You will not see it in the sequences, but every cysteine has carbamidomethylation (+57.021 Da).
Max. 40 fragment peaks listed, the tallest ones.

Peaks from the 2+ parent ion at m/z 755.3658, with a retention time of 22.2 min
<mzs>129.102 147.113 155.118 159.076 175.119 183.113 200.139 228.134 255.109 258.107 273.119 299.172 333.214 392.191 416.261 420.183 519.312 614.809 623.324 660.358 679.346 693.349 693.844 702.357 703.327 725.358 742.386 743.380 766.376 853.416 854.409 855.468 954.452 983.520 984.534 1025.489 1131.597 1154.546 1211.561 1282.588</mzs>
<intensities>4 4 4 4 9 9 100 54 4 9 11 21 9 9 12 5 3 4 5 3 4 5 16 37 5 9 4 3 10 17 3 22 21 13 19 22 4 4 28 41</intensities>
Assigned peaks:
m/z 129.102: y1-H2O
m/z 147.113: y1
m/z 200.139: a2
m/z 228.134: b2
m/z 258.107: internal-AGE
m/z 299.172: b3
m/z 333.214: y3
m/z 519.312: y5
m/z 679.346: y6
m/z 766.376: y7
m/z 853.416: y8
m/z 954.452: y9
m/z 1025.489: y10
m/z 1154.546: y11
m/z 1211.561: y12
m/z 1282.588: y13
Proposed sequence: NIAGEATSSCSVSVK - high
Modifications: only the fixed ones
Theoretical neutral mass: 1508.7141 Da
Precursor error: +2.0 ppm
Explained intensity: 61%
From protein: Ig-like domain-containing protein (PSYICH_LOCUS13317, A0A9P0D3B4)
Residues: 1745-1759
Organism: Psylliodes chrysocephalus
Neutral mass: 1508.717 Da

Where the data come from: The sample material stems from Psylliodes chrysocephalus. Conditions of this sample: material: whole body, adult females (pool of 4). Proteins were proteolysed with trypsin. The measurements used Q Exactive as the mass spectrometer and HCD for fragmentation.